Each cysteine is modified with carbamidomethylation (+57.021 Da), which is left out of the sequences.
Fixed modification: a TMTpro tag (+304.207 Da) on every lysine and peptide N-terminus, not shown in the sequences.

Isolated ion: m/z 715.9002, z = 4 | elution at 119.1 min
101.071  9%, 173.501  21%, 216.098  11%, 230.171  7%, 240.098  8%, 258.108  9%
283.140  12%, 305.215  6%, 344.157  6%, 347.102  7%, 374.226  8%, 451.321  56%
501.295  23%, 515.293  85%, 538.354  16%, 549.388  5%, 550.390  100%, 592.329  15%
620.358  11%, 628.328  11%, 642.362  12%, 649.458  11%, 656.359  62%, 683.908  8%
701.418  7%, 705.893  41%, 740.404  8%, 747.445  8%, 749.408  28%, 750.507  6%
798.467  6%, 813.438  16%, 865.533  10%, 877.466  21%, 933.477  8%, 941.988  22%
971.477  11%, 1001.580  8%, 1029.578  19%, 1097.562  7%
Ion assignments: {"y1+": 451.321, "y2+": 550.390, "y3+": 649.458, "y4+": 750.507, "y5+": 865.533, "b5+": 747.445, "b5++": 374.226, "b8+": 1029.578, "b8++": 515.293, "b10++": 592.329, "b11++": 656.359, "b12++": 705.893, "b13++": 749.408, "b14++": 813.438, "b15++": 877.466, "b16++": 941.988, "b13-H2O++": 740.404, "b16-NH3++": 933.477, "b19-H2O++": 1097.562, "a8+": 1001.580, "int(SQ)": 216.098, "int(QE-H2O)": 240.098, "int(QE)": 258.108, "int(PGQ)": 283.140, "int(SQQ)": 344.157, "Imm-Q": 101.071, "whole tag": 305.215}
Ranked matches:
1. RGAGTPGQPGQVSQQELDTVVK, high, 99%
Intensity explained: 80% | Bond coverage: 14 of 21 | Source protein: Protein ERGIC-53 (Lman1, Q9D0F3) | Residues: 381-402 | Precursor neutral mass: 2859.572 Da

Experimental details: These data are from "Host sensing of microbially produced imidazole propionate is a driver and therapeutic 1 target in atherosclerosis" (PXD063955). The sample derives from Mus musculus. The proteins had been digested by trypsin. Fragmentation by HCD; spectra measured on Orbitrap Fusion.